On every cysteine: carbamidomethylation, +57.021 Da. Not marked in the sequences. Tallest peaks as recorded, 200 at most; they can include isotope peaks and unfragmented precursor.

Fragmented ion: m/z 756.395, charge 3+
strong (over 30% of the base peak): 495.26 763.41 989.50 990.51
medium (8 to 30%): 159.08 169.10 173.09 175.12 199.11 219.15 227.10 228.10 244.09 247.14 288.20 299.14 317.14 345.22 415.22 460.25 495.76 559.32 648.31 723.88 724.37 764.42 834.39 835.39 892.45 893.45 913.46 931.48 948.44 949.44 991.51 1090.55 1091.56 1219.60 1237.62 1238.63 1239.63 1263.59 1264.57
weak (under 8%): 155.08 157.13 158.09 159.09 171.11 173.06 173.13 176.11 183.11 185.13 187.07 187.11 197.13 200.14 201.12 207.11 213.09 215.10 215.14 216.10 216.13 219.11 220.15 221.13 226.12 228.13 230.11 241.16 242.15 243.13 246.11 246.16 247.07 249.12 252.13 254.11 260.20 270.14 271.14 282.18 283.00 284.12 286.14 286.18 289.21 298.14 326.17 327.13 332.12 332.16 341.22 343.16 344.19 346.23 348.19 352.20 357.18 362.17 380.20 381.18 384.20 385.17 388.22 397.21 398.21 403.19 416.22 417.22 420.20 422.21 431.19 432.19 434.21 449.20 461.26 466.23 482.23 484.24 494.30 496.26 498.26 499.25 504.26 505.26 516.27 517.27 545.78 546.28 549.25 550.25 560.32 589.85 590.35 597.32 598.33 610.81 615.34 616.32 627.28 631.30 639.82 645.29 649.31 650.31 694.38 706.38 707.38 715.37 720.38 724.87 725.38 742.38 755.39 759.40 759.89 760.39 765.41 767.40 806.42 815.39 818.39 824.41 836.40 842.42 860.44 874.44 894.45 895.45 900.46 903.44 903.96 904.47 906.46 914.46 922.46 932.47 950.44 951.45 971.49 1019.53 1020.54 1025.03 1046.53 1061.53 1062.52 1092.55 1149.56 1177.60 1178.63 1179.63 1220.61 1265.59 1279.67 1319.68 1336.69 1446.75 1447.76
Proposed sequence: TAIETVSTGAVFTPEGFVDVAR (strong, 90%)
PTMs: none; Theoretical neutral mass: 2266.1481 Da; Bond coverage: 18 of 21; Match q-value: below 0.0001; Protein match: DNA-binding response regulator, LuxR family (SPO1507, Q5LTA7); Protein positions: 125-146; Protein's organism: Ruegeria pomeroyi; Neutral mass: 2266.163 Da
What each peak is:
989.50: y9
990.51: y9 iso1
763.41: y7
495.26: y9++
175.12: y1
345.22: y3
1090.55: y10
173.09: b2
495.76: y9++ iso1
991.51: y9 iso2
892.45: y8
1237.62: y11
227.10: PE internal
764.42: y7 iso1
199.11: TP internal
1091.56: y10 iso1
724.37: y14-H2O++ iso1
893.45: y8 iso1
723.88: y14-H2O++
159.08: TG internal
559.32: y5
228.10: STG-H2O internal
460.25: y4
913.46: b10-H2O
317.14: STGA internal
1219.60: y11-H2O
169.10: VS-H2O internal
415.22: b4
931.48: b10
243.13: IE internal
597.32: b6-H2O
249.12: FT internal
498.26: b5-H2O
286.18: b3
496.26: y9++ iso2
201.12: TV internal
706.38: y6
221.13: FT-CO internal
284.12: PEG internal
246.11: STG internal
598.33: b6-H2O iso1
615.34: b6
431.19: PEGF internal
546.28: y10++ iso1
645.29: PEGFVD internal
545.78: y10++
1336.69: y12
842.42: b9-H2O
171.11: AV internal
1177.60: b12
246.16: y2
286.14: DVA internal
215.14: IE-CO internal
187.07: EG internal
228.13: GAV internal
230.11: TGA internal
385.17: TPEG internal
1220.61: y11-H2O iso1
560.32: y5 iso1
707.38: y6 iso1
971.49: y9-H2O
724.87: y14-H2O++ iso2
155.08: b2-H2O
894.45: y8 iso2
516.27: b5
895.45: y8 iso3
874.44: y8-H2O
158.09: y1-NH3
185.13: AI internal
183.11: TV-H2O internal
860.44: b9
157.13: AI-CO internal
818.39: y16-NH3++
1447.76: y14-H2O iso1
1446.75: y14-H2O
346.23: y3 iso1
173.13: TV-CO internal
397.21: b4-H2O
187.11: VS internal
725.38: y14-H2O++ iso3
432.19: PEGF internal iso1
348.19: VFT internal
215.10: VD internal
461.26: y4 iso1
Further peaks fit a co-eluting peptide: VFDSLNWVENMR, 2+, precursor 755.36. Ions: b2 247.14, b3 362.17, y3 420.20, b4 449.20, y4 549.25, y5 648.31, y6 834.39, y7 948.44, y8 1061.53

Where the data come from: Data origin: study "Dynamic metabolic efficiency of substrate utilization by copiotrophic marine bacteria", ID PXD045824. Organisms in this study: Alteromonas macleodii and Ruegeria pomeroyi DSS-3. Conditions of this sample: strain: DSS-3; material: cells; medium: acetate. Proteins were proteolysed with trypsin. The measurements were made on Orbitrap Fusion.